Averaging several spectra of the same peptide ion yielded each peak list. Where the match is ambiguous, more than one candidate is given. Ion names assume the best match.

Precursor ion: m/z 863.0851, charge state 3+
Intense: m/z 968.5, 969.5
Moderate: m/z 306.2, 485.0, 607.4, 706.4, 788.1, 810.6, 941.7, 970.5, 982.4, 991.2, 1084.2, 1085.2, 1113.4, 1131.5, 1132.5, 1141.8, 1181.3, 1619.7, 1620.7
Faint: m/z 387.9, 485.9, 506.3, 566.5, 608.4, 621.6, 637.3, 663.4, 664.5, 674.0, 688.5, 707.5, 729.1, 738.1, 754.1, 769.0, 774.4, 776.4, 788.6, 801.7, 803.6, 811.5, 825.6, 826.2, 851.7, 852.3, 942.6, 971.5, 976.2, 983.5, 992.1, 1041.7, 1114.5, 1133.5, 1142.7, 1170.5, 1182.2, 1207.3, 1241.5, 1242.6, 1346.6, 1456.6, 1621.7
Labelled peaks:
mz,ion
968.5,y8
969.5,y8 isotope
485.0,y8 2+
1084.2,y18 2+
991.2,y17 2+
1141.8,b20 2+
788.1,y20 3+
941.7,y16 2+
1131.5,y9
810.6,b14 2+
706.4,b6
1619.7,b14
1132.5,y9 isotope
1620.7,b14 isotope
607.4,b5
1113.4,b9 or y9-H2O
1181.3,y20 2+
306.2,y2
803.6,y14 2+
738.1,y13 2+
769.0,y19 3+
637.3,y5
566.5,y9 2+
674.0,y11 2+
387.9,y6 2+
506.3,y4
707.5,b6 isotope
825.6,y21 3+
774.4,y6
1041.7,b18 2+
608.4,b5 isotope
1170.5,b10
688.5,b6-H2O
1207.3,b21 2+
1346.6,y11
976.2,b17 2+
Proposed peptide: LLGHWVYIMGASQYPPHMAEMR (99%)
Modifications: none | Monoisotopic mass: 2586.2334 Da | Intensity explained: 74% | Bonds covered: 17 of 21 | Order not fixed by the main ion series: Y7-I8, S12-Q13, A19-E20

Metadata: The sample under study is from Gallus gallus. The fragmentation method was CID. The fragment scans are low resolution (about ±0.5 m/z).